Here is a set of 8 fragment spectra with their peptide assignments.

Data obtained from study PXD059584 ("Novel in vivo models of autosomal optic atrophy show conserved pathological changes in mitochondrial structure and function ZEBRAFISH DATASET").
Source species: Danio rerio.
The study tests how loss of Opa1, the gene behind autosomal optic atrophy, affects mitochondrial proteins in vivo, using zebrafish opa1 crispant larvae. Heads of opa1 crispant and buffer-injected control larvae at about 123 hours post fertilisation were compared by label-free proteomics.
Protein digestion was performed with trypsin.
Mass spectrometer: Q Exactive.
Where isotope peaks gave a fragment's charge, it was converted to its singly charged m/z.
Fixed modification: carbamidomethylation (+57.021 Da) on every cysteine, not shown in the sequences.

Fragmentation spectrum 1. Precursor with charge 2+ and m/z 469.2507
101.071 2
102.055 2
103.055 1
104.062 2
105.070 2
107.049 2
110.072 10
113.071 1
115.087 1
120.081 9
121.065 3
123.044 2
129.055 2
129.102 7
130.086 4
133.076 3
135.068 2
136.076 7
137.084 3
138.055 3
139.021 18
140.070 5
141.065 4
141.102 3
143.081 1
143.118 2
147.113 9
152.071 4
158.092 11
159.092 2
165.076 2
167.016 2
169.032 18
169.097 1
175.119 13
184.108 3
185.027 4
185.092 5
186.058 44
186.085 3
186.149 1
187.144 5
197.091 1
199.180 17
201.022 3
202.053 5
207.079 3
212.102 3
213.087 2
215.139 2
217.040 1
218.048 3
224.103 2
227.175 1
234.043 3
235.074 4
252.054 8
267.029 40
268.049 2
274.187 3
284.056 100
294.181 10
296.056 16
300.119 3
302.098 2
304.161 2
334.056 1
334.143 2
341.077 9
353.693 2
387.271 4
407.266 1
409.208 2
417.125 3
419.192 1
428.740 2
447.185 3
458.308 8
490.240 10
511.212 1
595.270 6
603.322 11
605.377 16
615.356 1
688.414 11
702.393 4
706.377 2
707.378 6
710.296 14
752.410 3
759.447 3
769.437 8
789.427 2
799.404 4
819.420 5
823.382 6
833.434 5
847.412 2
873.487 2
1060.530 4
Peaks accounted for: imm F (120.081), a2 (158.092), y1 (175.119), b2 (186.085), y2 (274.187), y3 (387.271), y4 (458.308), y5 (605.377), y6-CH4SO (688.414), y6 (752.410), y7-CH4SO (759.447)
Peptide: NAM(+15.99)FAIVR (0.90)

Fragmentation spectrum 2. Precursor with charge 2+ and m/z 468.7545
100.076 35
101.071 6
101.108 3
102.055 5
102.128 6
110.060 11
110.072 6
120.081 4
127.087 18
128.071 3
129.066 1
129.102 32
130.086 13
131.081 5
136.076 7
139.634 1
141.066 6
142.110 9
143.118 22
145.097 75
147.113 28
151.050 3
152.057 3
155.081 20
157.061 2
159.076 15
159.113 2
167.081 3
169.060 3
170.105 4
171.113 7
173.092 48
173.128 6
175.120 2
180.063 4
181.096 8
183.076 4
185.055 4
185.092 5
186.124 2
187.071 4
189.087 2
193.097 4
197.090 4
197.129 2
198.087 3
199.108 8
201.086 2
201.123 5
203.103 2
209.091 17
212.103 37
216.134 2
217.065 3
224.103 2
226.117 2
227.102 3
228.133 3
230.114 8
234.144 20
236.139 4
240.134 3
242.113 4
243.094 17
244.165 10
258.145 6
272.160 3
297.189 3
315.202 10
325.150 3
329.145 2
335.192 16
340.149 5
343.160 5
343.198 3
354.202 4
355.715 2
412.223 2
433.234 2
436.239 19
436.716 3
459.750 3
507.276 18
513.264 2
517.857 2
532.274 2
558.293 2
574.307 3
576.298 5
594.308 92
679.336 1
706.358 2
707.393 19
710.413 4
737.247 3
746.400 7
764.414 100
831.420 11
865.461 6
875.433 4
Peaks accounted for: imm K (101.108), y1-H2O (129.102), y1-NH3 (130.086), int. TG-CO (131.081), int. TG-H2O (141.066), int. GL-CO (143.118), a2 (145.097), y1 (147.113), b2-H2O (155.081), int. TG (159.076), int. GL (171.113), b2 (173.092), int. LS-CO (173.128), int. TT-H2O (185.092), int. TS (189.087), int. LS (201.123), int. TT (203.103), b3-H2O (212.103), y2-H2O (216.134), b3 (230.114), y2 (234.144), int. GLS-H2O (240.134), int. GLS (258.145), int. TGL (272.160), a4 (315.202), y3 (335.192), b4 (343.198), y7++ (354.202), b5-H2O (412.223), y9++ (433.234), y4 (436.239), precursor-H2O++ (459.750), y5 (507.276), y6-H2O (576.298), y6 (594.308), y7 (707.393), y8-H2O (746.400), y8 (764.414), y9 (865.461)
Peptide: ATGLSATTSK (0.99)

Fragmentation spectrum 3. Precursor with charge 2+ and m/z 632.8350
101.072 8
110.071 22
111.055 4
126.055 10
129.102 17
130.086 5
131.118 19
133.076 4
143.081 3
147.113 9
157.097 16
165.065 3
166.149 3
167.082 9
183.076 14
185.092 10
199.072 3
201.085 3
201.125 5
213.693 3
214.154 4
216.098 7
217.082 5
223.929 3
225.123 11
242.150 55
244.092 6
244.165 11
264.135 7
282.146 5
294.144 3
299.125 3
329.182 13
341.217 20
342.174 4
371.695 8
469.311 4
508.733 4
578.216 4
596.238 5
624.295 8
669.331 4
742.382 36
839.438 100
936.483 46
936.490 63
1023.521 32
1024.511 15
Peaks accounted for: imm Q (101.072), y1-H2O (129.102), y1-NH3 (130.086), y1 (147.113), int. SP-CO (157.097), int. SP-H2O (167.082), int. SP (185.092), y2-NH3 (201.125), a2 (214.154), int. QS (216.098), b2-NH3 (225.123), b2 (242.150), int. SPP-H2O (264.135), int. SPP (282.146), b3 (329.182), y7++ (371.695), y7 (742.382), y8 (839.438), y9 (936.490), y10 (1023.521)
Peptide: IQSPPPAQNNAK (0.90)

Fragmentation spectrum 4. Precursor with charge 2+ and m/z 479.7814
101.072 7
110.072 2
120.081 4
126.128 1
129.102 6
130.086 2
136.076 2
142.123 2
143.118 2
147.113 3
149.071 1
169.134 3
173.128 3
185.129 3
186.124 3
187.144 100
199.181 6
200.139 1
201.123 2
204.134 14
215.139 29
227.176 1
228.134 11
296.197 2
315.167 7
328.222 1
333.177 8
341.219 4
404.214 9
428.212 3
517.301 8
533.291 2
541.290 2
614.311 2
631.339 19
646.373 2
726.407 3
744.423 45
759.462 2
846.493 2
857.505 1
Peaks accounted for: y1-H2O (129.102), y1-NH3 (130.086), y1 (147.113), int. LA (185.129), y2-H2O (186.124), a2 (187.144), int. LL-CO (199.181), int. LN-CO (200.139), y2 (204.134), b2 (215.139), int. LL (227.176), int. LN (228.134), y3-H2O (315.167), b3 (328.222), y3 (333.177), int. LLN (341.219), y4 (404.214), int. NLAE (428.212), y5 (517.301), y6-NH3 (614.311), y6 (631.339), y7 (744.423), y8 (857.505)
Peptide: TLLNLAEGK (0.99)

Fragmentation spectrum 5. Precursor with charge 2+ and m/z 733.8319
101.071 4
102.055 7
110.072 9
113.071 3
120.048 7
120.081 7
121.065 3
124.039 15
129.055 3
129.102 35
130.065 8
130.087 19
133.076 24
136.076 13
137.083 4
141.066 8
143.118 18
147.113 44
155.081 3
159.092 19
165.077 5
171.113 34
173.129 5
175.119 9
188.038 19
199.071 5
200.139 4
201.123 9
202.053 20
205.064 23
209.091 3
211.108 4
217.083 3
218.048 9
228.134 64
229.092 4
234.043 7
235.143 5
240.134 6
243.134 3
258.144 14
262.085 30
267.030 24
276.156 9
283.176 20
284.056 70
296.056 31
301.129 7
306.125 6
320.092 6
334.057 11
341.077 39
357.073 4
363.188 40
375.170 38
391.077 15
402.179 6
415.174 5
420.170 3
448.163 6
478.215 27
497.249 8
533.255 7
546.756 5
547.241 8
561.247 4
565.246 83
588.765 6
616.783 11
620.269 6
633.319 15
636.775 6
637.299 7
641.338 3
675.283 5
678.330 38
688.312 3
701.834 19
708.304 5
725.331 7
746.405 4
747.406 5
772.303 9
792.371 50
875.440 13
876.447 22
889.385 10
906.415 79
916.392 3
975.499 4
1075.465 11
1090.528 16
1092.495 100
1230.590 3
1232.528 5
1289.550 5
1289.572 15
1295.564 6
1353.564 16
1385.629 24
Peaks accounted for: imm E (102.055), y1-H2O (129.102), y1-NH3 (130.087), a2 (143.118), y1 (147.113), imm W (159.092), b2 (171.113), int. LS-CO (173.129), int. SE-H2O (199.071), a3 (200.139), int. LS (201.123), int. GM(+15.99) (205.064), int. SE (217.083), b3 (228.134), int. NN (229.092), y2-H2O (258.144), int. GGM(+15.99) (262.085), y2 (276.156), int. WN (301.129), y3 (363.188), b4 (375.170), int. WNN (415.174), int. M(+15.99)WN (448.163), y4 (478.215), b5-CH4SO (497.249), a5 (533.255), y9++ (546.756), y5-H2O (547.241), b5 (561.247), y5 (565.246), y10++ (620.269), y6 (678.330), precursor-CH4SO++ (701.834), b7-NH3 (772.303), y7 (792.371), y8-NH3 (889.385), y8 (906.415), y9-NH3 (1075.465), y9 (1092.495), y12-CH4SO (1289.572), y12 (1353.564)
Peptide: LGGM(+15.99)WNNLSDSEK (0.99)

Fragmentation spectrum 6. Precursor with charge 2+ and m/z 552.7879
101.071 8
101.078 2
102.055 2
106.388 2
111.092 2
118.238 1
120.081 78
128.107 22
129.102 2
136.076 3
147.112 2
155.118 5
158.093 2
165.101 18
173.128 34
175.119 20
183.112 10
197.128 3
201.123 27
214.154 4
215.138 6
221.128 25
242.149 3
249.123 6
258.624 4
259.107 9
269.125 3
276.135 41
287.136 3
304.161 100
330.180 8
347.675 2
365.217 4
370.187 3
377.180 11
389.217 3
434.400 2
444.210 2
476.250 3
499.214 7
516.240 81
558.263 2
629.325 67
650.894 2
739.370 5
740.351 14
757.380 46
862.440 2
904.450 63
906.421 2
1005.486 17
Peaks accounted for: imm Q (101.071), imm E (102.055), imm F (120.081), y1-NH3 (158.093), a2 (173.128), y1 (175.119), b2-H2O (183.112), b2 (201.123), int. QL-CO (214.154), int. TF-CO (221.128), int. QL (242.149), int. TF (249.123), y4++ (258.624), int. FQ (276.135), y2-NH3 (287.136), y2 (304.161), b3-H2O (330.180), y6-H2O++ (370.187), int. TFQ (377.180), int. FQL (389.217), b4 (476.250), y4-NH3 (499.214), y4 (516.240), y5 (629.325), y6-H2O (739.370), y6-NH3 (740.351), y6 (757.380), y7 (904.450)
Peptide: VTFQLPDER (0.99)

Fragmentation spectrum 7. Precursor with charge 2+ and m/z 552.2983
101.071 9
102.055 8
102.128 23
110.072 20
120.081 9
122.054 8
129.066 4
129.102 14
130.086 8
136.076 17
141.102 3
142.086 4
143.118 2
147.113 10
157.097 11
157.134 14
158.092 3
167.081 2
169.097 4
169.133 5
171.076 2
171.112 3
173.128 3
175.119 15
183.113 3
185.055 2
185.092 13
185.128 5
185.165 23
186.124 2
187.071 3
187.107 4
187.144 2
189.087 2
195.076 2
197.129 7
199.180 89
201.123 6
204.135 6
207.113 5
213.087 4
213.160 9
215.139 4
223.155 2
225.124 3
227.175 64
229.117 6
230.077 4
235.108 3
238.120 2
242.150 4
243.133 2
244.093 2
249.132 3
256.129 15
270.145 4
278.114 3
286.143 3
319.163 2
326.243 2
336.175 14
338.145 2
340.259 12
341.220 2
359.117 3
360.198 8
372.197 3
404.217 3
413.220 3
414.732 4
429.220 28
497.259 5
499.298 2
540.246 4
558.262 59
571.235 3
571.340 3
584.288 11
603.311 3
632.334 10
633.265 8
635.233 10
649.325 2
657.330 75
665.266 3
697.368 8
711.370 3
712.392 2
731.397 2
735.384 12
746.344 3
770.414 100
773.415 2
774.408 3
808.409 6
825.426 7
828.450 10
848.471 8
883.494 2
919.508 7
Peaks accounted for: y1-H2O (129.102), y1-NH3 (130.086), y1 (147.113), a2 (157.097), b2-H2O (167.081), b2 (185.092), y2-H2O (186.124), y2-NH3 (187.107), y2 (204.135), b3-H2O (238.120), b3 (256.129), y3 (319.163), y7 (735.384), y8 (848.471), y9 (919.508)
Peptide: SPAITTTLDGK (0.90)

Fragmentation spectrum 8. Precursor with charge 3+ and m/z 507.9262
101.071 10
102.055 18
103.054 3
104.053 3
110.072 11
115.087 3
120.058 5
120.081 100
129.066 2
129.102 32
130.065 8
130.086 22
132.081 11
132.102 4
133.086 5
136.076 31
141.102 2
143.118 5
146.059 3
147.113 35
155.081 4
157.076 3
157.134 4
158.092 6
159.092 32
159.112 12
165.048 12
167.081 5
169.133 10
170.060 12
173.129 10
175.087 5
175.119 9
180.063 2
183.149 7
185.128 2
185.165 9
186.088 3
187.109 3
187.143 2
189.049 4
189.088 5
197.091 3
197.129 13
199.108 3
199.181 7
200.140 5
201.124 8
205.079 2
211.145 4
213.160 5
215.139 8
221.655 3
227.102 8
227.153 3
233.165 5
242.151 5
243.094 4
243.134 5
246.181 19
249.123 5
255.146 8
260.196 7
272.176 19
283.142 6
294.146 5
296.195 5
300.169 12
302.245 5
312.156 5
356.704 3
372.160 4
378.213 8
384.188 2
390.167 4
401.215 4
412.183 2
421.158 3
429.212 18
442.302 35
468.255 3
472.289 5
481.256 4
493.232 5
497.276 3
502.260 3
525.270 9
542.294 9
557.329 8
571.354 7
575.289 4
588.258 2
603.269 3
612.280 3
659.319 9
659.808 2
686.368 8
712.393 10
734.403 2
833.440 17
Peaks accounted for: imm E (102.055), imm M (104.053), imm F (120.081), y1-H2O (129.102), y1-NH3 (130.086), y1 (147.113), imm W (159.092), int. PV-CO (169.133), y3++ (173.129), int. PV (197.129), int. IE-CO (215.139), y4++ (221.655), int. IE (243.134), y2 (246.181), a2 (272.176), int. PVV (296.195), b2 (300.169), int. DPV (312.156), int. ELM(+15.99)-H2O (372.160), int. ELM(+15.99) (390.167), a3 (401.215), b3 (429.212), y4 (442.302), b4 (542.294), y5 (557.329), y6 (686.368), y7 (833.440)
Peptide: WIELM(+15.99)FEDPVVK (0.99)